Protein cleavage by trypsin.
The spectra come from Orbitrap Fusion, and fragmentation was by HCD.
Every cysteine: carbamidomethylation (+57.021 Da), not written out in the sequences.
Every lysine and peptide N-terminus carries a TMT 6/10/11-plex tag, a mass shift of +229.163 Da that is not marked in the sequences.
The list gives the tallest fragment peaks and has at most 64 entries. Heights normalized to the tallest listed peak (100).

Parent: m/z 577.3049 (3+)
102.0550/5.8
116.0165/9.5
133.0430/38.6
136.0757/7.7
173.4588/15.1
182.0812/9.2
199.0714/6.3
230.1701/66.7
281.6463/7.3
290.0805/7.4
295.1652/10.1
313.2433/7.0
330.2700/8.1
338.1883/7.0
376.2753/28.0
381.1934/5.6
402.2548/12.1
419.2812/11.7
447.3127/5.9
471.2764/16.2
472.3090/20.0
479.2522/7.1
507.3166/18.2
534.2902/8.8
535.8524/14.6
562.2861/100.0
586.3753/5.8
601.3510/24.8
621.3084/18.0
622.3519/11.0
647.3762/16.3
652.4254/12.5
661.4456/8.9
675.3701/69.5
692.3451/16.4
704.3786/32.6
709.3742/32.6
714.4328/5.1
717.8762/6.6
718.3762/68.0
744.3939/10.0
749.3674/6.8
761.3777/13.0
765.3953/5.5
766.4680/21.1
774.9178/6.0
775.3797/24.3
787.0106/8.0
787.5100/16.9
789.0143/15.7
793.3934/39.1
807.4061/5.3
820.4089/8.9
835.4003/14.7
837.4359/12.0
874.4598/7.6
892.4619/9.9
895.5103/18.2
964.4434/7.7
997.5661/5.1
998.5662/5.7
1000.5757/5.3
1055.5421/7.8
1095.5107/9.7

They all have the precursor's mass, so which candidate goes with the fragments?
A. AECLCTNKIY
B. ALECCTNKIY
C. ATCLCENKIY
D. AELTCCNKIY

Answer: C
For the b and y ions, the match counts are 7 for A, 7 for B, 13 for C and 7 for D.

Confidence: 0.99
Assigned peaks: 102.0550 [E immonium], 133.0430 [C(cam) immonium], 136.0757 [Y immonium], 182.0812 [y1], 230.1701 [tag ion], 295.1652 [y2], 402.2548 [b2], 534.2902 [a3], 562.2861 [b3], 601.3510 [internal ENK], 647.3762 [a4], 652.4254 [y3], 675.3701 [b4], 709.3742 [b8-H2O^2], 714.4328 [internal ENKI], 718.3762 [b8^2], 761.3777 [internal CENK], 766.4680 [y4], 774.9178 [b9^2], 807.4061 [a5], 835.4003 [b5], 895.5103 [y5], 964.4434 [b6], 1055.5421 [y6]